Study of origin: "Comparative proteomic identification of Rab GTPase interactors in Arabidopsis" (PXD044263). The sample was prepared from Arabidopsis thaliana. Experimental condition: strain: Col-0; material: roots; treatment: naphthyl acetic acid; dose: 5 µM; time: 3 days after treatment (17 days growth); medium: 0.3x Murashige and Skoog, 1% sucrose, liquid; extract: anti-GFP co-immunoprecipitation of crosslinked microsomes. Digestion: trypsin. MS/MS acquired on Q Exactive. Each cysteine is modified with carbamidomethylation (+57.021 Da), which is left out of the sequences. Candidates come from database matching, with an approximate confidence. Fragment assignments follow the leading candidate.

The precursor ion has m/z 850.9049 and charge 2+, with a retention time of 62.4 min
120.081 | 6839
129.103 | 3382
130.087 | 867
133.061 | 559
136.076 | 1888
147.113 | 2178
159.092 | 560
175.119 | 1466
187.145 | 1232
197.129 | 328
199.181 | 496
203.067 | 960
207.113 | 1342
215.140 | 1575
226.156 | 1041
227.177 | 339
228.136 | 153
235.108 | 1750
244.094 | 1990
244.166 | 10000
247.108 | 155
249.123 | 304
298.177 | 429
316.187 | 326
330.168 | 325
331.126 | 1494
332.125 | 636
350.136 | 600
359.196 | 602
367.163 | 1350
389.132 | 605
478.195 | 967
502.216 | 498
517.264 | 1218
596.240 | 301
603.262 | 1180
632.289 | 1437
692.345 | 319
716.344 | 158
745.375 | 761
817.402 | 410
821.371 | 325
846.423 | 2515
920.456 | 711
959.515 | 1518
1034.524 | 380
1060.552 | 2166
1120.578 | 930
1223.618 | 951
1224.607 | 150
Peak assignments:
immonium F 120.081
y1-H2O 129.103
y1-NH3 130.087
immonium Y 136.076
y1 147.113
internal TL-CO 187.145
internal TL-H2O 197.129
internal SD 203.067
a2 207.113
internal TL 215.140
y2-H2O 226.156
b2 235.108
internal DQ 244.094
y2 244.166
internal TLT-H2O 298.177
internal TLT 316.187
internal TID 330.168
internal SDQ 331.126
b3-H2O 332.125
b3 350.136
y3 359.196
internal DSAD 389.132
b4 478.195
y5 517.264
y6 632.289
y7 745.375
y8 846.423
y9 959.515
y10 1060.552
y11 1223.618
Proposed peptide: FSDQYTLTIDSADPK, high
PTMs: none | Monoisotopic mass: 1699.7941 Da | Share of listed intensity explained: 83% | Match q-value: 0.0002 | Precursor neutral mass: 1699.795 Da | Order taken from the database: F1-S2, S11-A12